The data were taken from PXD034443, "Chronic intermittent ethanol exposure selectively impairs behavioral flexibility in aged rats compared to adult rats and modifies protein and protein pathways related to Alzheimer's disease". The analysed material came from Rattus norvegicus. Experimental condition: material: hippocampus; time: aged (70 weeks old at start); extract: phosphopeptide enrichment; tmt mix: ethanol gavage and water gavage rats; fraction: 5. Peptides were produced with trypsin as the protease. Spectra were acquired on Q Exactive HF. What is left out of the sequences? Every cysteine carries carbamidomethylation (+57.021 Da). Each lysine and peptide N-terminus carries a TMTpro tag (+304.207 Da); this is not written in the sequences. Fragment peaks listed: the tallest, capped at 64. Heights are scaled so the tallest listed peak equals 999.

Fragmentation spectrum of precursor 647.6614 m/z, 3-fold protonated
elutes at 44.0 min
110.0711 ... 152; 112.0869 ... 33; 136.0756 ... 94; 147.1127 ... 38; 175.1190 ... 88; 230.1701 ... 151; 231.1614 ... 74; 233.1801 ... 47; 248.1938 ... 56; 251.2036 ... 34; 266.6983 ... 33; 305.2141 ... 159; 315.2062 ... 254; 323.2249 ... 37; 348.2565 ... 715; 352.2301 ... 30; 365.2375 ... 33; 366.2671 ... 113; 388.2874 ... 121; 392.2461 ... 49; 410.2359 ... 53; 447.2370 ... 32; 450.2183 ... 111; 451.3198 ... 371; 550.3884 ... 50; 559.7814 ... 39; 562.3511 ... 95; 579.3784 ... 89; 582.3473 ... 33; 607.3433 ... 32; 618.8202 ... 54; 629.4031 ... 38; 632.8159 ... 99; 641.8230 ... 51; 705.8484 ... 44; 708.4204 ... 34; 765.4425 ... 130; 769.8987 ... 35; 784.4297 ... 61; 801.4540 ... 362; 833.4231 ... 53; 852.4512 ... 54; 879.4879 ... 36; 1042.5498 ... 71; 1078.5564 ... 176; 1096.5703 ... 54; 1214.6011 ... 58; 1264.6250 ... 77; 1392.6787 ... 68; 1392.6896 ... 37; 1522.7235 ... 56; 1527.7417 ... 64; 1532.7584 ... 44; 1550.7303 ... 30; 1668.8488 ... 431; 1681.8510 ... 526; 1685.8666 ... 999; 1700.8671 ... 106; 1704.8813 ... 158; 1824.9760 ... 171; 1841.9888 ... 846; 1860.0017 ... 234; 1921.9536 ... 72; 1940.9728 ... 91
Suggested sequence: RVS(+79.97)GDYNGEQK
Certainty: 99%
Molecular formula: C67[13C]14H132N19[15N]4O29P; Monoisotopic mass: 1939.9650 Da; Precursor mass error: -1.4 ppm; Intensity explained: 29%; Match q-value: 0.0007; Species: Rattus norvegicus; Precursor neutral mass: 1939.962 Da; Stretches of unproven order: V2-S3, G4-D5
Annotation:
110.0711 ... 152 = n/a; 112.0869 ... 33 = imm. R-NH3; 136.0756 ... 94 = imm. Y; 147.1127 ... 38 = n/a; 175.1190 ... 88 = n/a; 230.1701 ... 151 = n/a; 231.1614 ... 74 = b1^2; 233.1801 ... 47 = n/a; 248.1938 ... 56 = n/a; 251.2036 ... 34 = n/a; 266.6983 ... 33 = n/a; 305.2141 ... 159 = tag ion; 315.2062 ... 254 = b3-H3PO4^2; 323.2249 ... 37 = n/a; 348.2565 ... 715 = n/a; 352.2301 ... 30 = n/a; 365.2375 ... 33 = n/a; 366.2671 ... 113 = n/a; 388.2874 ... 121 = n/a; 392.2461 ... 49 = n/a; 410.2359 ... 53 = n/a; 447.2370 ... 32 = n/a; 450.2183 ... 111 = b5^2; 451.3198 ... 371 = y1; 550.3884 ... 50 = n/a; 559.7814 ... 39 = n/a; 562.3511 ... 95 = y2-NH3; 579.3784 ... 89 = y2; 582.3473 ... 33 = n/a; 607.3433 ... 32 = n/a; 618.8202 ... 54 = n/a; 629.4031 ... 38 = b3-H3PO4; 632.8159 ... 99 = b9-H3PO4^2; 641.8230 ... 51 = n/a; 705.8484 ... 44 = n/a; 708.4204 ... 34 = y3; 765.4425 ... 130 = y4; 769.8987 ... 35 = n/a; 784.4297 ... 61 = n/a; 801.4540 ... 362 = b5-H3PO4; 833.4231 ... 53 = n/a; 852.4512 ... 54 = n/a; 879.4879 ... 36 = y5; 1042.5498 ... 71 = y6; 1078.5564 ... 176 = b7-H3PO4; 1096.5703 ... 54 = n/a; 1214.6011 ... 58 = y8; 1264.6250 ... 77 = b9-H3PO4; 1392.6787 ... 68 = b10-H3PO4; 1392.6896 ... 37 = n/a; 1522.7235 ... 56 = n/a; 1527.7417 ... 64 = n/a; 1532.7584 ... 44 = n/a; 1550.7303 ... 30 = n/a; 1668.8488 ... 431 = n/a; 1681.8510 ... 526 = n/a; 1685.8666 ... 999 = n/a; 1700.8671 ... 106 = n/a; 1704.8813 ... 158 = n/a; 1824.9760 ... 171 = n/a; 1841.9888 ... 846 = n/a; 1860.0017 ... 234 = n/a; 1921.9536 ... 72 = n/a; 1940.9728 ... 91 = parent